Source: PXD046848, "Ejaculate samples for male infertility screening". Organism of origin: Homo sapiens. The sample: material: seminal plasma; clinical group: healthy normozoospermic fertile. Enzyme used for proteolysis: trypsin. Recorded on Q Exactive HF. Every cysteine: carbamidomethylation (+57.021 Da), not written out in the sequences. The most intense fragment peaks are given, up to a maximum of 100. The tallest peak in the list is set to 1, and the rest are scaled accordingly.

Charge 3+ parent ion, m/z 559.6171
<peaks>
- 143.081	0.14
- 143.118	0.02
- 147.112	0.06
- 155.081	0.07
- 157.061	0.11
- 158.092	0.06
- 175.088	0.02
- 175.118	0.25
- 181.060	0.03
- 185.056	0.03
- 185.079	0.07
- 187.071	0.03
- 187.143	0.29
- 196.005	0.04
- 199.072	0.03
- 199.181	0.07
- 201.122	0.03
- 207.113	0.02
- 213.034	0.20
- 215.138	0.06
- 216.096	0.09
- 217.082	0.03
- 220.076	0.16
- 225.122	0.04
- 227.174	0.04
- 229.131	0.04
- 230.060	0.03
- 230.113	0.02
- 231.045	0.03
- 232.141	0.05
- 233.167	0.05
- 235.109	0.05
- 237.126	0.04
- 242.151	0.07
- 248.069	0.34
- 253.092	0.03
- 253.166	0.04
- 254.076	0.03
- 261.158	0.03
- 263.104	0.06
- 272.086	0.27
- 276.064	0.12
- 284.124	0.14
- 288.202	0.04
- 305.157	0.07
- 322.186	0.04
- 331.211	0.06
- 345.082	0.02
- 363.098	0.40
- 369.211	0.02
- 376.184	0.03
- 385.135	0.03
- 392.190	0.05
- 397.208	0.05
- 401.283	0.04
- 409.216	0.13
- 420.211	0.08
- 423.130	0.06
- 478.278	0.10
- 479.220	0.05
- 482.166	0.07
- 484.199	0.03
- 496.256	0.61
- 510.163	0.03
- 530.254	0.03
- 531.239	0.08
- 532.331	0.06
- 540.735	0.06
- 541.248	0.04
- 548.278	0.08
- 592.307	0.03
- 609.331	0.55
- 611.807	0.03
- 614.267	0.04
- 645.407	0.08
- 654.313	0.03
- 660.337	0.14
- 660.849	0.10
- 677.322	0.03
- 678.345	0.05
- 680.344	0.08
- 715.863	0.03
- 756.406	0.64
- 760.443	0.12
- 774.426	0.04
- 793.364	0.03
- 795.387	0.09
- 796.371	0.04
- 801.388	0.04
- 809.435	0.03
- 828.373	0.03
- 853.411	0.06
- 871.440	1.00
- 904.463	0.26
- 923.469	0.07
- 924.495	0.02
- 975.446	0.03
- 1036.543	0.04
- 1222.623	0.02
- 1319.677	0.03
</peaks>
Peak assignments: b(2) at 143.081 | y(1)-NH3 at 158.092 | y(1) at 175.118 | b(3) at 230.113 | y(2) at 232.141 | y(3) at 331.211 | y(4) at 478.278 | y(10)++ at 611.807 | y(11)++ at 660.337 | y(5) at 680.344 | y(12)-NH3++ at 715.863 | y(6) at 795.387 | y(7) at 923.469 | y(8) at 1036.543 | y(10) at 1222.623 | y(11) at 1319.677
Candidate: AASQPGELKDW(ox)FVGR 40%; something unlisted 60%
Measured neutral mass: 1675.829 Da